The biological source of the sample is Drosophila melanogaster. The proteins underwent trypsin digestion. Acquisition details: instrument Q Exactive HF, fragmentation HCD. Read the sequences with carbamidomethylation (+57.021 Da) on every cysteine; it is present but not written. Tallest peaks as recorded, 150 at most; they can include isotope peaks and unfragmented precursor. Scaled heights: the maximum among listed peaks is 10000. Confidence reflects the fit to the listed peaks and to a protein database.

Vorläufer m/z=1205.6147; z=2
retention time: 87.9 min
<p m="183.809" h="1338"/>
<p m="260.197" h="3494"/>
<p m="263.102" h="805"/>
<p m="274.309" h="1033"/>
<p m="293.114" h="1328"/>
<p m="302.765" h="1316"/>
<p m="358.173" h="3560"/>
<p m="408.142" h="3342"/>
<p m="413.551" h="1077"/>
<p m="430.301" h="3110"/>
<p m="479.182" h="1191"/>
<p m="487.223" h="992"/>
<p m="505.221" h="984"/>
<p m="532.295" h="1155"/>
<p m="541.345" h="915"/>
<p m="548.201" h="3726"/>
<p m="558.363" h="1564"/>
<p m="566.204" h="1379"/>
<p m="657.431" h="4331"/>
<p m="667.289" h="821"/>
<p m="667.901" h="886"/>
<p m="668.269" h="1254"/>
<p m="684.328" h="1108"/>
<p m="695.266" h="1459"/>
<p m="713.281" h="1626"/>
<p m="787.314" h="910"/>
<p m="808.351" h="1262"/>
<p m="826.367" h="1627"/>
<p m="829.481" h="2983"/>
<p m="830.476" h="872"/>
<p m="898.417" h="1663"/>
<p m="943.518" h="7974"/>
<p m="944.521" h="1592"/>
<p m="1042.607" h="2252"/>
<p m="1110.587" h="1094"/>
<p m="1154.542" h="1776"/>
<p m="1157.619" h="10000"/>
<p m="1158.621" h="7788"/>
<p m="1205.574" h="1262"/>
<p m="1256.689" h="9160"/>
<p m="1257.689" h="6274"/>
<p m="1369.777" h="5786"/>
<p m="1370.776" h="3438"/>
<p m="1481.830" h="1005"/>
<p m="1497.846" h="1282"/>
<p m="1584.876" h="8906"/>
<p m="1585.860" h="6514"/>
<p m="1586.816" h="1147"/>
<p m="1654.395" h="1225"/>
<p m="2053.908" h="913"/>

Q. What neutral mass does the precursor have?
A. A neutral mass of 2409.215 Da follows from (m/z − 1.00728) × 2.

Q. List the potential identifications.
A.
- SAYEDFLSQLVDVNGDVQAVLK [very high, 99%]

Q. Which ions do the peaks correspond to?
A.
- 260.197: y2
- 263.102: int DF
- 293.114: int YE
- 408.142: int YED
- 430.301: y4
- 479.182: int AYED
- 548.201: b5-H2O
- 558.363: y5
- 566.204: b5
- 657.431: y6
- 695.266: b6-H2O
- 713.281: b6
- 808.351: b7-H2O
- 826.367: b7
- 829.481: y8
- 943.518: y9
- 944.521: y9 M+1
- 1042.607: y10
- 1154.542: b10
- 1157.619: y11
- 1158.621: y11 M+1
- 1256.689: y12
- 1257.689: y12 M+1
- 1369.777: y13
- 1370.776: y13 M+1
- 1497.846: y14
- 1584.876: y15

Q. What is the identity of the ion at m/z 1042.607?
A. At m/z 1042.607 the ion is y10, which denotes the last 10 residues (VNGDVQAVLK), charge 1+.